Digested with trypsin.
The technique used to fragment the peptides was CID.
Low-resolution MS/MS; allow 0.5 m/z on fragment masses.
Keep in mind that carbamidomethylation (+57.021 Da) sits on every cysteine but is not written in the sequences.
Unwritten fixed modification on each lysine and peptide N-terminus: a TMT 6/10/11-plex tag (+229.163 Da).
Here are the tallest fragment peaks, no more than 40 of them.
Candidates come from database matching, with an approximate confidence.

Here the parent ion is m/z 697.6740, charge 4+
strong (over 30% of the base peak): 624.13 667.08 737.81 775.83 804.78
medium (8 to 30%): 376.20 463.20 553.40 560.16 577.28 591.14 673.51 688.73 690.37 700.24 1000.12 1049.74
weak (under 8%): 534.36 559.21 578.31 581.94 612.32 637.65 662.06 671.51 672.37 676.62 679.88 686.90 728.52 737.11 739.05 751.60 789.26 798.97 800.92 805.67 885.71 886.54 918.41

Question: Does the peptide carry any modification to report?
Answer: No.

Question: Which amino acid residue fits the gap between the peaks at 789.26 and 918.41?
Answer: The peaks are 129.15 apart, matching glutamate (E) with residue mass 129.04.

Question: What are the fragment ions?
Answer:
376.20  y1+
463.20  y2+
553.40  b11+++
560.16  y3-NH3+
577.28  y3+
578.31  y3+ 13C
591.14  b12+++
624.13  b13+++
667.08  b14+++
672.37  y4-H2O+
690.37  y4+
700.24  b15+++
737.81  b16+++
751.60  b9++
775.83  b17+++
789.26  y5+
800.92  b10++
804.78  b18+++
918.41  y6+
1000.12  b14++
1049.74  b15++

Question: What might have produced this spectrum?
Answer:
* KFGLVFDHVVGIVEVINSK (prob. 0.99)